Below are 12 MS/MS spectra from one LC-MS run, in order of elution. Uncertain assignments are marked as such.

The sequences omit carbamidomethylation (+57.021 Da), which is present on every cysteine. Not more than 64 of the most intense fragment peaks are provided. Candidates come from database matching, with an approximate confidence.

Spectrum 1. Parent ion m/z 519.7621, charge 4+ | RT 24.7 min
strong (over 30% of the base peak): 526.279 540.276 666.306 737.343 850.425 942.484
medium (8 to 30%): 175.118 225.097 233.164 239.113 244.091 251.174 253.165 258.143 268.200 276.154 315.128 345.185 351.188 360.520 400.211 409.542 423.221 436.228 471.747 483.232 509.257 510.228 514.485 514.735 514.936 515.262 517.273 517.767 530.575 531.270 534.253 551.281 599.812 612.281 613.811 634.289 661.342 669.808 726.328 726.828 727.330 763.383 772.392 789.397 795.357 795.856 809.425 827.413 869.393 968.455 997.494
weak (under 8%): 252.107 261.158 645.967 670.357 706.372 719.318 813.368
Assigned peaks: 276.154 (y2), 423.221 (y3), 551.281 (y4), 666.306 (y5), 737.343 (y6), 850.425 (y7), 997.494 (y8), 268.200 (b2), 436.228 (b7^2), 942.484 (b8), 471.747 (b8^2), 540.276 (b9^2), 360.520 (b9^3), 613.811 (b10^2), 409.542 (b10^3), 670.357 (b11^2), 763.383 (b13^2), 509.257 (b13^3), 827.413 (b14^2), 258.143 (y2-18), 534.253 (y4-17), 251.174 (b2-17), 531.270 (b9-18^2), 661.342 (b11-18^2), 515.262 (prec-18^4), 225.097 (HS internal), 233.164 (FL-28 internal), 244.091 (DQ internal), 252.107 (HN internal), 261.158 (FL internal), 315.128 (ADQ internal)
Candidates, best first: {"(+26.02)-IKQHSHNAHFLADQFEK": "65%"}

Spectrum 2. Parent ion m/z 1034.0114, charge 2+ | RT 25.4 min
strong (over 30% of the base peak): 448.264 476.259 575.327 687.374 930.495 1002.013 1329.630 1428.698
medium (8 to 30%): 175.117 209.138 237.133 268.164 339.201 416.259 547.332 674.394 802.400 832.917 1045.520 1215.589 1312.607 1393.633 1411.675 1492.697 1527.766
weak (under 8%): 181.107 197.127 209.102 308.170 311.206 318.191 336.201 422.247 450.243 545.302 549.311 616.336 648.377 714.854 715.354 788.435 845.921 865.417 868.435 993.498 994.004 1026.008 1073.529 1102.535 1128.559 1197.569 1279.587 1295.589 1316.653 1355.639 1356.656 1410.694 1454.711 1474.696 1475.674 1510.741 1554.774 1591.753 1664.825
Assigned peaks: 175.117 (y1), 416.259 (y3), 545.302 (y4), 616.336 (y5), 687.374 (y6), 802.400 (y7), 930.495 (y8), 1045.520 (y9), 1279.587 (y11), 1393.633 (y12), 1492.697 (y13), 1591.753 (y14), 197.127 (b2), 268.164 (b3), 339.201 (b4), 476.259 (b5), 575.327 (b6), 674.394 (b7), 788.435 (b8), 1128.559 (y10-64), 1215.589 (y11-64), 1329.630 (y12-64), 1428.698 (y13-64), 1474.696 (y13-18), 1475.674 (y13-17), 1527.766 (y14-64), 1664.825 (y15-64), 1073.529 (b11-64), 1316.653 (b13-64), 311.206 (a4), 448.264 (a5), 547.332 (a6), 1002.013 (prec-64^2), 181.107 (AH-28 internal), 209.102 (AH internal), 209.138 (HV-28 internal), 237.133 (HV internal), 308.170 (AHV internal), 336.201 (HVV internal), 450.243 (HVVN internal)
Candidates, best first: {"(+26.02)-LGAAHVVNSM(+15.99)DKDAAEQIR": "90%"}
Precursor mass error: -6.4 ppm; Backbone bonds with an ion: 15 of 18; Taxon: Flavobacterium johnsoniae

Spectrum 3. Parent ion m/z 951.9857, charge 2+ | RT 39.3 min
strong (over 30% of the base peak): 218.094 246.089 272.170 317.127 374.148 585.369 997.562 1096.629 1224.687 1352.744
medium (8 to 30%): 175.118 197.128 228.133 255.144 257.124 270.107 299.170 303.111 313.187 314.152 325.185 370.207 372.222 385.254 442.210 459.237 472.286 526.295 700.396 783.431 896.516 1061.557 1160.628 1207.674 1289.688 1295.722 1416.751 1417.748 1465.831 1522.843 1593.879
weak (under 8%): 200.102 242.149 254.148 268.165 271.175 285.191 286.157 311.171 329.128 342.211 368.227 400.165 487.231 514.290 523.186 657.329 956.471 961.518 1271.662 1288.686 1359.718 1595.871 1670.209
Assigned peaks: 175.118 (y1), 272.170 (y2), 385.254 (y3), 472.286 (y4), 585.369 (y5), 700.396 (y6), 1061.557 (y9), 1160.628 (y10), 1288.686 (y11), 1359.718 (y12), 1416.751 (y13), 246.089 (b2), 317.127 (b3), 374.148 (b4), 487.231 (b5), 255.144 (y2-17), 368.227 (y3-17), 783.431 (y7-64), 896.516 (y8-64), 997.562 (y9-64), 1096.629 (y10-64), 1224.687 (y11-64), 1271.662 (y11-17), 1295.722 (y12-64), 1352.744 (y13-64), 1465.831 (y14-64), 1522.843 (y15-64), 1593.879 (y16-64), 218.094 (a2), 459.237 (a5), 200.102 (AQ internal), 228.133 (QV internal), 242.149 (AGL internal), 257.124 (GAQ internal), 299.170 (AQV internal), 313.187 (AAGL internal), 370.207 (LGAQ internal), 1289.688 (y11 isotope), 1417.748 (y13 isotope)
Candidates, best first: {"(+43.01)-MAAGLGAQVTIM(+15.99)DLSLPR": "90%"}
Formula: C80H139N23O26S2; Precursor mass error: -7.1 ppm; Backbone bonds with an ion: 14 of 17; Taxon: Flavobacterium johnsoniae

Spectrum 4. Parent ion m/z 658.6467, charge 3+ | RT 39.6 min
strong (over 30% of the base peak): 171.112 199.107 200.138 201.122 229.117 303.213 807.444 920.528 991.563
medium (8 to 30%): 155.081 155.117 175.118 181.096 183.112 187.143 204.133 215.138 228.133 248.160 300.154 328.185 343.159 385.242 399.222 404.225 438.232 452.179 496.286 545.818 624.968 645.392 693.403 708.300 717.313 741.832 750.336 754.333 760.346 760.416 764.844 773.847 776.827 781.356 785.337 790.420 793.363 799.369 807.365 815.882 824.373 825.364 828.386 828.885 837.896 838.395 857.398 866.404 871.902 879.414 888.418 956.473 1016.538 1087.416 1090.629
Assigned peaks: 248.160 (y2), 645.392 (y6), 760.416 (y7), 781.356 (y14^2), 837.896 (y15^2), 888.418 (y16^2), 624.968 (y17^3), 199.107 (b2), 300.154 (b3), 828.885 (y15-18^2), 879.414 (y16-18^2), 181.096 (b2-18), 171.112 (a2), 343.159 (AVDG internal), 838.395 (y15^2 isotope)
Candidates, best first: {"TPTIEEYTAAVDGINLTK plus a calcium ion in place of two protons (+37.947 Da), site not determined": "40%"}

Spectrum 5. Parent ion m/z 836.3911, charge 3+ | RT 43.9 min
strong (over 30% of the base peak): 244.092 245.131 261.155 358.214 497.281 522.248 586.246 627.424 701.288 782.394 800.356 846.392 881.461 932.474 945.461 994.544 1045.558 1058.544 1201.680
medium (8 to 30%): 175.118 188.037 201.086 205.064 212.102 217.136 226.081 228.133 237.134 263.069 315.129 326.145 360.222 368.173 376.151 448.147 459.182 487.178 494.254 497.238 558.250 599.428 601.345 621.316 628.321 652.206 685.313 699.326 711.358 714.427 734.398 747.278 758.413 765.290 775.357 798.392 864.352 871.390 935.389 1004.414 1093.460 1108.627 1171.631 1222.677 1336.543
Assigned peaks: 261.155 (y2), 360.222 (y3), 497.281 (y4), 628.321 (y5), 775.357 (y6), 846.392 (y7), 945.461 (y8), 1058.544 (y9), 1171.631 (y10), 652.206 (b7), 765.290 (b8), 864.352 (b9), 935.389 (b10), 1093.460 (b12), 1336.543 (b14), 711.358 (y6-64), 782.394 (y7-64), 881.461 (y8-64), 994.544 (y9-64), 747.278 (b8-18), 1004.414 (b11-18), 315.129 (AEN internal), 368.173 (MHV internal), 487.178 (AM(+15.99)MH internal)
Candidates, best first: {"GMGGAM(+31.99)DLVASAENIIVAM(+15.99)MHVNK": "60%", "GM(+31.99)GGAMDLVASAENIIVAM(+15.99)MHVNK": "25%"}
The peaks do not settle the modification site.
Taxon: Flavobacterium johnsoniae

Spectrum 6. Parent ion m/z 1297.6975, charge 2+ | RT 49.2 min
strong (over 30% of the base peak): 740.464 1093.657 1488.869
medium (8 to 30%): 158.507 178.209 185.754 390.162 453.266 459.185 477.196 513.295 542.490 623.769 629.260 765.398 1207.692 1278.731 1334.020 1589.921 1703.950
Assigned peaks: 740.464 (y6), 1093.657 (y9), 1207.692 (y10), 1278.731 (y11), 1488.869 (y13), 1589.921 (y14), 1703.950 (y15), 477.196 (b4), 513.295 (y4-17), 459.185 (b4-18), 390.162 (PYE internal), 453.266 (LPLE internal)
Candidates, best first: {"SPYESTLLNTPIANPE(+14.02)LPLEIIR": "40%"}

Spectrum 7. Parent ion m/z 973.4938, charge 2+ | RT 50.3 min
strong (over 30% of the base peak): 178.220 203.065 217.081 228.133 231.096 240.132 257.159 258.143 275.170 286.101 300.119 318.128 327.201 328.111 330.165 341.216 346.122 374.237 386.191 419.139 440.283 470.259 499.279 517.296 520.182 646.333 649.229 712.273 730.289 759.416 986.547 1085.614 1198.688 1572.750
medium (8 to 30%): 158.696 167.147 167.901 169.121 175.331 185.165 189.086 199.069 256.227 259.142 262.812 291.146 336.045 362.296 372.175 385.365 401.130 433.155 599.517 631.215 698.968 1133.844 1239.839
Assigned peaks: 275.170 (y2), 374.237 (y3), 517.296 (y4), 646.333 (y5), 759.416 (y6), 986.547 (y8), 1085.614 (y9), 1198.688 (y10), 203.065 (b2), 419.139 (b4), 520.182 (b5), 649.229 (b6), 1572.750 (b14), 257.159 (y2-18), 258.143 (y2-17), 499.279 (y4-18), 286.101 (b3-18), 401.130 (b4-18), 631.215 (b6-18), 730.289 (b7-18), 189.086 (DT-28 internal), 199.069 (DT-18 internal), 217.081 (DT internal), 228.133 (NL internal), 231.096 (TE internal), 300.119 (TDT-18 internal), 318.128 (TDT internal), 327.201 (LVN internal), 328.111 (DTE-18 internal), 330.165 (TEV internal), 341.216 (NLI internal), 346.122 (DTE internal), 372.175 (EE(+14.02)V internal), 386.191 (IEE(+14.02) internal), 433.155 (DTDT internal), 440.283 (LVNL internal), 470.259 (NLIE internal)
Candidates, best first: {"SDTDTEVLVNLIEE(+14.02)VQK": "85%"}
Formula: C83H140N20O33; Precursor mass error: -8.3 ppm; Backbone bonds with an ion: 12 of 16; Taxon: Flavobacterium johnsoniae

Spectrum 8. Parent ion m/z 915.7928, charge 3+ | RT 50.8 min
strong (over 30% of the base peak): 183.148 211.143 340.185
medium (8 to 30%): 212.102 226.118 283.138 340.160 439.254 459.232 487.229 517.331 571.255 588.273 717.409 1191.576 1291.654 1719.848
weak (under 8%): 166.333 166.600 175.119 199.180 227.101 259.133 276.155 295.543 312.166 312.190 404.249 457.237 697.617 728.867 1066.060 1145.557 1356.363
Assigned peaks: 276.155 (y2), 404.249 (y3), 517.331 (y4), 717.409 (y6), 1191.576 (y10), 1719.848 (y15), 211.143 (b2), 340.185 (b3), 439.254 (b4), 1145.557 (y20-17^2), 183.148 (a2), 312.190 (a3), 212.102 (PN internal), 226.118 (PQ internal), 283.138 (PNA internal), 340.160 (PQN internal), 487.229 (PQNF internal), 588.273 (PQNFT internal)
Candidates, best first: {"(+26.02)-IAEVPQNFTPNAFVDEMVAELKEK": "40%"}

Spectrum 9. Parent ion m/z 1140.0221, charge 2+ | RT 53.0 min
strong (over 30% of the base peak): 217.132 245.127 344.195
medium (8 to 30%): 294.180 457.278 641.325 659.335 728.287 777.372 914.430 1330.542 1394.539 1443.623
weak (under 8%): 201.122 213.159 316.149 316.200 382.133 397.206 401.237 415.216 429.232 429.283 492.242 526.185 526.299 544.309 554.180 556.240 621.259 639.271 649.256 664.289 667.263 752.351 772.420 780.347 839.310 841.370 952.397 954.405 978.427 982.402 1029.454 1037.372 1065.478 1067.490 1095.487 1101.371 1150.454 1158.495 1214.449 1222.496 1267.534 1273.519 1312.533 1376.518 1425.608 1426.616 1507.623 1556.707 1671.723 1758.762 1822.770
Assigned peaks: 294.180 (y2), 556.240 (y4), 728.287 (y6), 841.370 (y7), 978.427 (y8), 1222.496 (y10), 1394.539 (y12), 1507.623 (y13), 1822.770 (y16), 245.127 (b2), 344.195 (b3), 457.278 (b4), 544.309 (b5), 659.335 (b6), 772.420 (b7), 492.242 (y4-64), 664.289 (y6-64), 777.372 (y7-64), 914.430 (y8-64), 1029.454 (y9-64), 1158.495 (y10-64), 1273.519 (y11-64), 1330.542 (y12-64), 1443.623 (y13-64), 1556.707 (y14-64), 1758.762 (y16-64), 526.299 (b5-18), 641.325 (b6-18), 217.132 (a2), 316.200 (a3), 429.283 (a4), 201.122 (LS internal), 213.159 (VL internal), 316.149 (LSD internal), 382.133 (EDH internal), 415.216 (VLSD internal), 429.232 (LSDI internal)
Candidates, best first: {"(+26.02)-FAVLSDILGDEDHLGDM(+15.99)DFK": "90%"}
Precursor mass error: -7.3 ppm; Backbone bonds with an ion: 13 of 19; Taxon: Flavobacterium johnsoniae

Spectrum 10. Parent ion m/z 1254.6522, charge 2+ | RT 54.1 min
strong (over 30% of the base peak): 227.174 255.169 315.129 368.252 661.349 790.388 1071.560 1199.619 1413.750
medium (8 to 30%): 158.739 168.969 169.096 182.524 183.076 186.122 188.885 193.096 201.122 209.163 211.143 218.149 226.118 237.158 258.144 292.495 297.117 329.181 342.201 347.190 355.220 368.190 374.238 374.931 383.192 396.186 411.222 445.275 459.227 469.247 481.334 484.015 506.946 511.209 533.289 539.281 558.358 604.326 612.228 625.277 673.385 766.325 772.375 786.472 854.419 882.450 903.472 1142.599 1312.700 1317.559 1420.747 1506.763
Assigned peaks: 218.149 (y2), 347.190 (y3), 533.289 (y5), 604.326 (y6), 661.349 (y7), 790.388 (y8), 903.472 (y9), 1071.560 (y11), 1142.599 (y12), 1199.619 (y13), 1312.700 (y14), 1413.750 (y15), 255.169 (b2), 368.252 (b3), 481.334 (b4), 882.450 (b8), 201.122 (y2-17), 329.181 (y3-18), 772.375 (y8-18), 237.158 (b2-18), 227.174 (a2), 169.096 (AP internal), 226.118 (GAP internal), 258.144 (ASV internal), 342.201 (LLD internal), 411.222 (PAIE internal), 539.281 (PAIEGA internal)
Candidates, best first: {"(+42.01)-VLLLDDNGNVTLGAPAIEGASVEAK": "90%"}
Formula: C109H182N28O39; Precursor mass error: -8.8 ppm; Backbone bonds with an ion: 16 of 24; Taxon: Flavobacterium johnsoniae

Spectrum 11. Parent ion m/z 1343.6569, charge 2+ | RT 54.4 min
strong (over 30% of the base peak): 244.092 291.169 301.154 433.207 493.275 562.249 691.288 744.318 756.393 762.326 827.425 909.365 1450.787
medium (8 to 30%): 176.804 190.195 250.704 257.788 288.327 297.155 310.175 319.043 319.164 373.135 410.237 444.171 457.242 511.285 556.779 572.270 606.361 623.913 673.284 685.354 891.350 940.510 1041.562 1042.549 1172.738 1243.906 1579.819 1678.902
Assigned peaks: 310.175 (y2), 457.242 (y3), 572.270 (y4), 685.354 (y5), 756.393 (y6), 827.425 (y7), 940.510 (y8), 1041.562 (y9), 1450.787 (y14), 1579.819 (y15), 1678.902 (y16), 319.164 (b2), 433.207 (b3), 562.249 (b4), 691.288 (b5), 762.326 (b6), 909.365 (b7), 301.154 (b2-18), 673.284 (b5-18), 744.318 (b6-18), 891.350 (b7-18), 291.169 (a2), 244.092 (NE internal), 297.155 (PAGA internal), 373.135 (NEE internal), 410.237 (PAGAL internal), 444.171 (NEEA internal), 511.285 (PAGALT internal)
Candidates, best first: {"(+42.01)-LYNEEAM(+15.99)VVEPAGALTIAALDFYK": "90%"}
Formula: C123H188N26O39S; Precursor mass error: -9.5 ppm; Backbone bonds with an ion: 17 of 23; Taxon: Flavobacterium johnsoniae

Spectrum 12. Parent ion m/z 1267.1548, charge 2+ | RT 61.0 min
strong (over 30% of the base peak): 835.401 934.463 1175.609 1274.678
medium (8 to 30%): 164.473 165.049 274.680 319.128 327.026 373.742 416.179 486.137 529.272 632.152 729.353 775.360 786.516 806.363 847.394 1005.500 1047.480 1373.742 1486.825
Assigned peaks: 835.401 (y8), 934.463 (y9), 1005.500 (y10), 1175.609 (y12), 1274.678 (y13), 1373.742 (y14), 1486.825 (y15), 319.128 (b2), 416.179 (b3), 847.394 (b7), 1047.480 (b9), 529.272 (PVFNA internal)
Candidates, best first: {"(+42.01)-EFPVFNAAELVVGIAVPGAGNYTR": "40%"}

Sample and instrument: Sample source (organism): Flavobacterium johnsoniae UW101. Recorded for this sample: strain: UW101; material: soluble fraction; extract: SDS-PAGE gel bands, trypsin digest. The sample was digested using trypsin. These spectra were measured on Orbitrap Fusion Lumos.